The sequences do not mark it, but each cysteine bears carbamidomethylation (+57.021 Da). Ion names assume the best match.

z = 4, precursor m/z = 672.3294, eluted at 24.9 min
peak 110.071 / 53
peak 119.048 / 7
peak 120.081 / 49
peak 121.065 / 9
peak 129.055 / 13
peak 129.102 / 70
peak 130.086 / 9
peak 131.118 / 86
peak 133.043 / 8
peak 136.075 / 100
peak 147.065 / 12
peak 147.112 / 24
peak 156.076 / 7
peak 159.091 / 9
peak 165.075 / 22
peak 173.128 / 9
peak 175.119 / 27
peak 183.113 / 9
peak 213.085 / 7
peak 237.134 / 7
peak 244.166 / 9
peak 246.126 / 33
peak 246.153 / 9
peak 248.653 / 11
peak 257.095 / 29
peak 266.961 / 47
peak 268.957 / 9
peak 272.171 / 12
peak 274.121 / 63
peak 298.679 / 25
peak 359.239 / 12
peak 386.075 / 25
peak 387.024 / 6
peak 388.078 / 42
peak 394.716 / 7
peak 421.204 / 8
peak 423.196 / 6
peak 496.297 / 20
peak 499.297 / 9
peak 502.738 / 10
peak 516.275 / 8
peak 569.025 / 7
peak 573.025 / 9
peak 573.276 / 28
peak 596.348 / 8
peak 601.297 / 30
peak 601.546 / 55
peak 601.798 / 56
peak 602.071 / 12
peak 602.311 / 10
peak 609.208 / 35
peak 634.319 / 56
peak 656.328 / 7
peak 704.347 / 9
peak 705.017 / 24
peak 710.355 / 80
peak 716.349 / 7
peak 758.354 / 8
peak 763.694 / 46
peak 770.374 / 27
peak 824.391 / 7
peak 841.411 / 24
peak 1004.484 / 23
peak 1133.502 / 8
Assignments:
m/z 175.119: y(1) +R
m/z 246.153: y(2) +A
m/z 359.239: y(3) +L
m/z 496.297: y(4) +H
m/z 248.653: y(4)++
m/z 656.328: y(5) +C
m/z 770.374: y(6) +N
m/z 841.411: y(7) +A
m/z 421.204: y(7)++
m/z 1004.484: y(8) +Y
m/z 502.738: y(8)++
m/z 1133.502: y(9) +E
m/z 634.319: y(16)+++
m/z 710.355: y(18)+++ +LD
m/z 763.694: y(19)+++ +C
m/z 573.025: y(19)++++
m/z 601.297: y(20)++++ +L
m/z 824.391: y(7)-NH3
m/z 110.071: imm H
m/z 133.043: imm C(cam)
m/z 136.075: imm Y
m/z 601.546: y(20)++++ iso1
m/z 601.798: y(20)++++ iso2
Match: (ac)-ELLCLDGTRKPVEEYANCHLAR
Conf.: 0.90
Alternatives: none in contention
Theoretical neutral mass: 2685.3003 Da; Precursor mass error: -4.4 ppm; Explained intensity: 45%; Protein's organism: Homo sapiens; Neutral mass: 2685.288 Da; Order taken from the database: E1-L2, L5-D6, G7-E13

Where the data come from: Sample source (organism): Homo sapiens. Experimental condition: material: urine; clinical group: healthy; extract: protein fraction (ultrafiltration retentate, digested); fraction: fraction 7-9; method: LC-MS/MS, Q Exactive. Peptide fragmentation: HCD.